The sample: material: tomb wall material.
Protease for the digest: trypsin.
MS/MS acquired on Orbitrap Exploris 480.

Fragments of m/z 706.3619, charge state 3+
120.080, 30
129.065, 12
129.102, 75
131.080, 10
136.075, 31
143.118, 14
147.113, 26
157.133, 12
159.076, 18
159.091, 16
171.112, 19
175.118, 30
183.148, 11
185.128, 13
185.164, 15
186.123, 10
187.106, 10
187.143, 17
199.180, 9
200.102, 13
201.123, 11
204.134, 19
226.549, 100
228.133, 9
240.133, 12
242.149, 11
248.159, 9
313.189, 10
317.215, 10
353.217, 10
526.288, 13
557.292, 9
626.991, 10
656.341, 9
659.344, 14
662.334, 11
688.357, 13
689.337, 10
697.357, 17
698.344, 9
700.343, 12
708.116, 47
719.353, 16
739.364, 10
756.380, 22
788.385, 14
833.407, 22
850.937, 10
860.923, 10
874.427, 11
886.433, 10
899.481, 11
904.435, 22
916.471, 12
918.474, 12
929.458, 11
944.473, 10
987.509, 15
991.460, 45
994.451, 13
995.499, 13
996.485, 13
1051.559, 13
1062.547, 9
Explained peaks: y1+ (147.11) | y2+ (204.13) | y3+ (317.22) | y6+ (662.33) | y7+ (719.35) | y8+ (833.41) | y9+ (904.44) | y10+ (991.46) | b5+ (557.29) | b7+ (756.38) | y1-H2O+ (129.10) | y2-H2O+ (186.12) | y2-NH3+ (187.11) | y4-NH3++ (201.12) | y9-H2O+ (886.43) | b7-NH3+ (739.36) | b10-H2O+ (995.50) | b10-NH3+ (996.49) | a2+ (159.08) | int IAQ (313.19)
Proposed peptide: DAKEIAQVGTISANGDETIGK - firm
Calculated mass: 2116.0648 Da | Error: -0.4 ppm | Bonds covered: 10 of 20 | Order not fixed by the main ion series: D1-I5, A6-Q7, V8-I11, D16-T18